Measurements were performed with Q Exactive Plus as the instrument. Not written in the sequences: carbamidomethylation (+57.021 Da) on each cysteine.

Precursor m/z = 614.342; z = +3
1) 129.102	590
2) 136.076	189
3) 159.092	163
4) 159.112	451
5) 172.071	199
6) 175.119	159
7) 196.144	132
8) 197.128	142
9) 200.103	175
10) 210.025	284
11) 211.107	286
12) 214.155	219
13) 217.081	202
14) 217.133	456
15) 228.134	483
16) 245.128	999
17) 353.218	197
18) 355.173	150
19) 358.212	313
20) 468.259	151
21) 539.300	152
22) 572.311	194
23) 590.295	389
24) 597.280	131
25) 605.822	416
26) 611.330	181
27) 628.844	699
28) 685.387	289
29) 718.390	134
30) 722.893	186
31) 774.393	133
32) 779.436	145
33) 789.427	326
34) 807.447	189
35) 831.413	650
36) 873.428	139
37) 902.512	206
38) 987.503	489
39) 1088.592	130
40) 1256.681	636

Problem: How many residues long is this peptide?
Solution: The peptide is 16 residues long.

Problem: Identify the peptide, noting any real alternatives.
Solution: VQPFLPAWLAKPSCVK
P(correct): 0.99

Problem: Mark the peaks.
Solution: y1-H2O = 129.10; immonium W = 159.09; b2-NH3 = 211.11; b2 = 228.13; internal-PAW = 355.17; internal-PFL = 358.21; internal-LPAW = 468.26; internal-PAWLA = 539.30; y5 = 590.30; y11 2+ = 628.84; y12 2+ = 685.39; y6 = 718.39; y7 = 789.43; y14 2+ = 807.45; y8 = 902.51; y9 = 1088.59; y11 = 1256.68

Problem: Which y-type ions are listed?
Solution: y5, y6, y7, y8, y9, y11, y12 and y14.